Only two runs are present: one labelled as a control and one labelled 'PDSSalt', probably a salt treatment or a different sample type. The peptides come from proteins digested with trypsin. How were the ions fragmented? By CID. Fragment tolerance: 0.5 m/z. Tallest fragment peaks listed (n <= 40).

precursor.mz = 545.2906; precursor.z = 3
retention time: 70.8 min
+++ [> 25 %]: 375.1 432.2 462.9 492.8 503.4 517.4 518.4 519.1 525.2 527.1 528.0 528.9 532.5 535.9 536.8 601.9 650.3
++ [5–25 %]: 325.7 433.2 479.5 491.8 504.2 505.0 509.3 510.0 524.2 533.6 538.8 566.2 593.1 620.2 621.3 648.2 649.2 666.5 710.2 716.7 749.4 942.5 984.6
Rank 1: TIESFPPIVFAGEAR
Confidence in the match: 99%
Lower-ranked matches: none
Modified residues: none; Theoretical neutral mass: 1632.8512 Da; Intensity explained: 41%; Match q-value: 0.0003
Assigned peaks: 325.7 = y6^2 | 375.1 = y3 | 432.2 = y4 | 433.2 = y4 iso1 | 492.8 = b9^2 | 503.4 = y5 | 528.9 = y10^2 | 566.2 = b10^2 | 601.9 = b11^2 | 650.3 = y6 | 710.2 = y13^2 | 749.4 = y7 | 984.6 = b9